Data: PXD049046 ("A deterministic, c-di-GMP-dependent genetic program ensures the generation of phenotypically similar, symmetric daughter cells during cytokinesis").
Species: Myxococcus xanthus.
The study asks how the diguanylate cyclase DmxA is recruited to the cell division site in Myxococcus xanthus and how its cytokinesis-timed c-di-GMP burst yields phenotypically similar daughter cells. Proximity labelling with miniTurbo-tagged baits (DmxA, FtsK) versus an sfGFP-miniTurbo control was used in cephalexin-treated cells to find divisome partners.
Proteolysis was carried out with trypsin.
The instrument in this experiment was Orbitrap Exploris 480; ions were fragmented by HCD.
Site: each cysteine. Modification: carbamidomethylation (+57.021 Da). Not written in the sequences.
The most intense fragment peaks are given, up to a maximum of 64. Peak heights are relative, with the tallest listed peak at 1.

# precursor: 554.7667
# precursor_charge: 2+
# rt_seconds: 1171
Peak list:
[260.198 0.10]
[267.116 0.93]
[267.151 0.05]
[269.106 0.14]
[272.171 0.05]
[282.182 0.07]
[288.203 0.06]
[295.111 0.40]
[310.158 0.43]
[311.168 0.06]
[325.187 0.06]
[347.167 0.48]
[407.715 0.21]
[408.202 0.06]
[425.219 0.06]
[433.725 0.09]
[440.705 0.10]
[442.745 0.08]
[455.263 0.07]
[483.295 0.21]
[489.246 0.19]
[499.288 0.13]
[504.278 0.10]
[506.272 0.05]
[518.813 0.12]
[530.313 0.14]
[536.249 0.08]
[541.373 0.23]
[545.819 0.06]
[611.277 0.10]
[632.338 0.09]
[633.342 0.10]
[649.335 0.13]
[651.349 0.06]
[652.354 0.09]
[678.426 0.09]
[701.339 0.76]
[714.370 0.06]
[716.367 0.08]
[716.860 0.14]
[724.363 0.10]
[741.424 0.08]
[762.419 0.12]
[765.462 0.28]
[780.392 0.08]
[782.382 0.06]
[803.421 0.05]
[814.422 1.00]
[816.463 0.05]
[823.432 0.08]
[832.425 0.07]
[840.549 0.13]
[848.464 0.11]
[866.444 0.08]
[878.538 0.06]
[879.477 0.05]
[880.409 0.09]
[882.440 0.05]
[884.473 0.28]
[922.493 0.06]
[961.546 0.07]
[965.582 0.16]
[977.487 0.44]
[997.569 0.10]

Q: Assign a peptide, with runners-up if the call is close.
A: MYLK(+226.08)GDR [strong]

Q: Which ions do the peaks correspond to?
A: y5 at 814.422, a2 at 267.116, y4 at 701.339, y3 at 347.167, y6 at 977.487, b2 at 295.111, y5++ at 407.715, y6++ at 489.246